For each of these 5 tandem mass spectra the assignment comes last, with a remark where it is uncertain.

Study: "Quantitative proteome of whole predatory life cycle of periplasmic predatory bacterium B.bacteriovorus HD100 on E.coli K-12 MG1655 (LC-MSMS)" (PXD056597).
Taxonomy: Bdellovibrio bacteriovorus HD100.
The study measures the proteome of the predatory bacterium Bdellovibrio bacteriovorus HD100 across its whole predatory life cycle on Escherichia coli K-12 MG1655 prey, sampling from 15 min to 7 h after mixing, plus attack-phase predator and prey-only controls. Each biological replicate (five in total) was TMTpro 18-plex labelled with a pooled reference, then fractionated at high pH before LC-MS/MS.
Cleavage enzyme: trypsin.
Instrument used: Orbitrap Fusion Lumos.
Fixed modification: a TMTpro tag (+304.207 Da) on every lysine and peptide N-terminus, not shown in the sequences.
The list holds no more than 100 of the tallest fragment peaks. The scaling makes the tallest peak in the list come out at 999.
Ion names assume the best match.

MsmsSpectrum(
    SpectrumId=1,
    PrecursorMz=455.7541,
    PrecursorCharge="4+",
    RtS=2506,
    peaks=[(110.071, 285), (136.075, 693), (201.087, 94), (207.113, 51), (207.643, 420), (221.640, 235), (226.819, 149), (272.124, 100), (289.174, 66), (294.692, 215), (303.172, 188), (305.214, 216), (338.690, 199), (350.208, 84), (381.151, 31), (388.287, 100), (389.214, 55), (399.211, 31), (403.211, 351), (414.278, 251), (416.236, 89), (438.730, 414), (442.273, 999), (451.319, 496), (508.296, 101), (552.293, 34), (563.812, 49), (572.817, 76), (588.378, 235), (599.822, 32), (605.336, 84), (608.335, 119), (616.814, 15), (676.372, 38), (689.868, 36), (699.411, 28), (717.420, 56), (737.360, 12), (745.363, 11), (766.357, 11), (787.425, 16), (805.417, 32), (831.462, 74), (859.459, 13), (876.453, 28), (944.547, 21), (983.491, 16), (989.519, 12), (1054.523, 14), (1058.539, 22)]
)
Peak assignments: y1 at 451.319, y2 at 588.378, y2^2 at 294.692, y3 at 717.420, y4 at 831.462, y4^2 at 416.236, y5 at 944.547, y6^2 at 508.296, y7^2 at 572.817, y8^2 at 608.335, y9^2 at 689.868, b1 at 442.273, b1^2 at 221.640, b2 at 605.336, b2^2 at 303.172, b3 at 676.372, b3^2 at 338.690, b4 at 805.417, b4^2 at 403.211, b5 at 876.453, b5^2 at 438.730, b7^2 at 552.293, b8^2 at 616.814, y3-H2O at 699.411, y3-H2O^2 at 350.208, y7-H2O^2 at 563.812, y8-NH3^2 at 599.822, a1 at 414.278, internal AE at 201.087, internal AEA at 272.124, internal NEH at 381.151, imm H at 110.071, imm Y at 136.075, whole tag at 305.214
Peptide candidates:
1) HYAEALNEHK [99%]
Neutral mass: 1818.987 Da

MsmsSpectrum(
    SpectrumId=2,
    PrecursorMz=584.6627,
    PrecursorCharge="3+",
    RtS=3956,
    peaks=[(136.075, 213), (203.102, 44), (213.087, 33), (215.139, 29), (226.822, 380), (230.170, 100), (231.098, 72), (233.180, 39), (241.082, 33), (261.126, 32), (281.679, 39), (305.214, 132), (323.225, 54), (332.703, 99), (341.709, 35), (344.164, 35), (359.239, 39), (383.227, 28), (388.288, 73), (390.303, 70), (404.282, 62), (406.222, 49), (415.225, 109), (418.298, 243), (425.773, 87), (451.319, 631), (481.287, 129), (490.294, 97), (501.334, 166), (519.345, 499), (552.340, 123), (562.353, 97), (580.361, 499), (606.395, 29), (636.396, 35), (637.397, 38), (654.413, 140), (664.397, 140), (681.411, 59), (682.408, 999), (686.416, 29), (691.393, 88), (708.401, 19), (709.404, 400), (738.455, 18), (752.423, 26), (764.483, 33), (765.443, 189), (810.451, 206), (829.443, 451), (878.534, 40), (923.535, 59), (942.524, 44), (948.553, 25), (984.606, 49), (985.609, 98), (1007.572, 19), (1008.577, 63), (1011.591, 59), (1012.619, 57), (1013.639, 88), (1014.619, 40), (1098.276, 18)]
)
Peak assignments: y1 at 451.319, y2 at 580.361, y3 at 709.404, y4 at 810.451, y5 at 923.535, b1 at 418.298, b2 at 519.345, b3 at 682.408, b4 at 829.443, b5 at 942.524, y2-H2O at 562.353, y2-H2O^2 at 281.679, y3-H2O at 691.393, b2-H2O at 501.334, b3-H2O at 664.397, b4-CH4SO at 765.443, b5-CH4SO at 878.534, a1 at 390.303, a3 at 654.413, internal TE-CO at 203.102, internal TE-H2O at 213.087, internal LT at 215.139, internal TE at 231.098, internal M(ox)L at 261.126, imm Y at 136.075, whole tag at 305.214
Peptide candidates:
1) LTYM(ox)LTEEK [60%]
2) LTYM(ox)ITEEK [35%]
Neutral mass: 1750.966 Da

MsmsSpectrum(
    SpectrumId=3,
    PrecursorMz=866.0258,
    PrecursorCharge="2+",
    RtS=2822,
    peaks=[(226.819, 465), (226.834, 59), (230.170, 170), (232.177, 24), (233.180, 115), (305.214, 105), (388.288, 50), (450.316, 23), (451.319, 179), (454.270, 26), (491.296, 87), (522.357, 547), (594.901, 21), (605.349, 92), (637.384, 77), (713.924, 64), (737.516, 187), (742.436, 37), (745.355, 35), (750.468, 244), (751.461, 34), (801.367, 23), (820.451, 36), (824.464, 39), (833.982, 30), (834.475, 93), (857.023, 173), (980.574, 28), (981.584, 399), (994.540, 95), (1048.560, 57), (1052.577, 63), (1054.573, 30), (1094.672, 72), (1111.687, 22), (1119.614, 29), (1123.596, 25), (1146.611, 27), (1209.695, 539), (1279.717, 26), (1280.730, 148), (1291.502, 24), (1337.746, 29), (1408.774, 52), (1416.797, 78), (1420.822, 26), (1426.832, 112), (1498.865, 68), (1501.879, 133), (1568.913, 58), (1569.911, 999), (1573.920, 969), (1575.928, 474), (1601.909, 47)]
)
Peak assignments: y1 at 451.319, y2 at 522.357, y3 at 637.384, y4 at 750.468, y6 at 994.540, b1 at 737.516, b3 at 981.584, b4 at 1094.672, b5 at 1209.695, b5^2 at 605.349, b6 at 1280.730, precursor-H2O^2 at 857.023, whole tag at 305.214
Peptide candidates:
1) KEDLDAK [95%]
Neutral mass: 1730.037 Da

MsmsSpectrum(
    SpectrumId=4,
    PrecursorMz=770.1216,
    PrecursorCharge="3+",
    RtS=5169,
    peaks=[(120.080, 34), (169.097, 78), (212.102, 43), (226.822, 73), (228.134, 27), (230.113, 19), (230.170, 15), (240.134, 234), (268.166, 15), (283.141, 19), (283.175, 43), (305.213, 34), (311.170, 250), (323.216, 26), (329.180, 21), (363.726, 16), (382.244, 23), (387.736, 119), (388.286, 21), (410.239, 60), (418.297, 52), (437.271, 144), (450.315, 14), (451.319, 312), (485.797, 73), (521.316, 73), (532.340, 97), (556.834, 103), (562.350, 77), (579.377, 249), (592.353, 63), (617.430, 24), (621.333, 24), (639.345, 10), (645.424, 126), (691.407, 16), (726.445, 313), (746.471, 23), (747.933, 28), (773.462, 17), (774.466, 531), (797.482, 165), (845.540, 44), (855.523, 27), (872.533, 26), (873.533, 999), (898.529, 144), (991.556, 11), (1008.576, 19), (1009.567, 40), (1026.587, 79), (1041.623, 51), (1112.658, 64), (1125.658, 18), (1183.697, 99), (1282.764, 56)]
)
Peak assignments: y1 at 451.319, y2 at 579.377, y3 at 726.445, y3^2 at 363.726, y4 at 797.482, y5 at 898.529, y6 at 1026.587, y7 at 1125.658, b1 at 418.297, b2 at 532.340, b3 at 645.424, b4 at 774.466, b5 at 873.533, b7 at 1041.623, b8 at 1112.658, b9 at 1183.697, b10 at 1282.764, y2-NH3 at 562.350, y6-H2O at 1008.576, y6-NH3 at 1009.567, b5-H2O at 855.523, a3 at 617.430, a4 at 746.471, a5 at 845.540, internal PA at 169.097, internal QT-H2O at 212.102, internal NI at 228.134, internal QT at 230.113, internal PAA at 240.134, internal VPA at 268.166, internal PAAA at 311.170, internal VQT at 329.180, internal PAAAV at 410.239, imm F at 120.080, whole tag at 305.213
Peptide candidates:
1) LNIEVPAAAVQTAFQK [99%]
Neutral mass: 2307.343 Da

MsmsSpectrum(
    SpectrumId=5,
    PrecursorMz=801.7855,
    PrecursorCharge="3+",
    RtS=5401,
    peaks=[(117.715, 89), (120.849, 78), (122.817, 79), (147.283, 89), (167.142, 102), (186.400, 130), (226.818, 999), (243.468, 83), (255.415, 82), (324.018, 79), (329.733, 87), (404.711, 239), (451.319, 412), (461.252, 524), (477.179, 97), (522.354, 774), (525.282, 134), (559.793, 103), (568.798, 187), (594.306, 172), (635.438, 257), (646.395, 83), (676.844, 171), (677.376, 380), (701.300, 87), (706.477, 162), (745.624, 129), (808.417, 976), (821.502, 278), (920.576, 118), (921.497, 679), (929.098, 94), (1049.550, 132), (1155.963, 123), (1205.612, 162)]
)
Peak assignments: y1 at 451.319, y2 at 522.354, y3 at 635.438, y4 at 706.477, y5 at 821.502, y6 at 920.576, b4 at 677.376, b5 at 808.417, b6 at 921.497, b7 at 1049.550, b9-H2O at 1205.612
Peptide candidates:
1) TAAEMIQSSFLVDAIAK [99%]
Neutral mass: 2402.335 Da